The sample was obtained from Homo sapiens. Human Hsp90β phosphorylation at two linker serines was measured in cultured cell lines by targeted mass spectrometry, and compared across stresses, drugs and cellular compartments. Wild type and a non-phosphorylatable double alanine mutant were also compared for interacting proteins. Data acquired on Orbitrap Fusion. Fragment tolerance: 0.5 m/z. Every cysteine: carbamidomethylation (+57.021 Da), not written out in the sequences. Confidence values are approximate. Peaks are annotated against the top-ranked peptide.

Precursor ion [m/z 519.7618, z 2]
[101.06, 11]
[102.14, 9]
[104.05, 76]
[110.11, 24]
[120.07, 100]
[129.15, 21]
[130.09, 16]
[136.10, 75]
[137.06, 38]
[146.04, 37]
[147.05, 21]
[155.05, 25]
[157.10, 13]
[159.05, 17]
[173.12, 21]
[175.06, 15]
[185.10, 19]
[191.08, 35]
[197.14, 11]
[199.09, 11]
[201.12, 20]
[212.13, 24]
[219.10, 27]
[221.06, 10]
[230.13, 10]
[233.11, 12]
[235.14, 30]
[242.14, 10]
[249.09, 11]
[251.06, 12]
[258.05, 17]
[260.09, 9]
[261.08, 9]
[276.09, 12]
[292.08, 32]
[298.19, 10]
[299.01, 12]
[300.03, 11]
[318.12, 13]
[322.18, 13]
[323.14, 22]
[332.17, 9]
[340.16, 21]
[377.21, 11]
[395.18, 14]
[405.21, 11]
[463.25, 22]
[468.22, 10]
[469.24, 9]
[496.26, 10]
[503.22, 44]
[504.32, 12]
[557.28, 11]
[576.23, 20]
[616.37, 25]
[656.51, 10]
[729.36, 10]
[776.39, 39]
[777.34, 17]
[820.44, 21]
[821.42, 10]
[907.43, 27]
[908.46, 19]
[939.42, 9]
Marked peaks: 155.05 is y1+; 212.13 is y2+; 340.16 is y3+; 503.22 is y4+; 616.37 is y5+; 820.44 is y7+; 907.43 is y8+; 219.10 is b2+; 276.09 is b3+; 322.18 is y3-H2O+; 323.14 is y3-NH3+; 201.12 is b2-H2O+; 258.05 is b3-H2O+; 405.21 is b4-H2O+; 191.08 is a2+; 395.18 is a4+; 120.07 is imm. F; 136.10 is imm. Y; 504.32 is y4+ iso1; 821.42 is y7+ iso1; 908.46 is y8+ iso1
Best match: MSGFIYQGK(+8) (confidence 0.99)
Chemical formula: C41[13C]6H71N9[15N]2O13S
Monoisotopic mass: 1037.5096 Da
Precursor mass error: -0.5 ppm
Explained intensity: 44%
Bond coverage: 8 of 8
Observed mass: 1037.509 Da